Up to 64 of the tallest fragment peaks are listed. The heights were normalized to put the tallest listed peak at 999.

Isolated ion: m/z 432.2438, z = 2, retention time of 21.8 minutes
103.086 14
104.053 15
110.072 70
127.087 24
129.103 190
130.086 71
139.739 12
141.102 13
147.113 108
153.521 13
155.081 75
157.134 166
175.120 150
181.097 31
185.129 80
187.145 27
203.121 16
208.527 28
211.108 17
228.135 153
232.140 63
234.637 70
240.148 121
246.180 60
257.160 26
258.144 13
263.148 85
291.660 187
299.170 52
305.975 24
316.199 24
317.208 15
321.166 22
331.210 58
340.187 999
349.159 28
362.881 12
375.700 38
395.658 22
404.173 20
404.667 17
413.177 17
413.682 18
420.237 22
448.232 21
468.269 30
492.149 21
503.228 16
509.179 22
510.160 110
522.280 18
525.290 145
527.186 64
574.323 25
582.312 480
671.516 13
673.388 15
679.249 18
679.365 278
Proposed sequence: LAPGGHVGR
Reliability: 90%
Modified residues: none | Theoretical neutral mass: 862.4773 Da | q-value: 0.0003 | Protein: Large ribosomal subunit protein uL4 (RPL4, P36578) | Location: 240-248 | Species: Homo sapiens | Precursor neutral mass: 862.473 Da | Order taken from the database: none
Annotated peaks: {"110.07": "immonium H", "127.09": "int. PG-28", "155.08": "int. PG", "157.13": "a2", "175.12": "y1", "185.13": "b2", "232.14": "y2", "234.64": "y4^2", "258.14": "b6-18^2", "263.15": "y5^2", "291.66": "y6^2", "331.21": "y3", "340.19": "y7^2", "375.70": "y8^2", "448.23": "int. PGGHV", "468.27": "y4", "525.29": "y5", "582.31": "y6", "679.37": "y7"}

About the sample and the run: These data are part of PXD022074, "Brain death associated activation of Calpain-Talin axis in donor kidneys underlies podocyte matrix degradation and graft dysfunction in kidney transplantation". Biological source: Homo sapiens. Conditions of this sample: run type: fraction series; material: kidney cortex biopsy, pooled; fraction: gel slice 13. Proteins were cut into peptides with trypsin. The mass spectrometer was Q Exactive HF.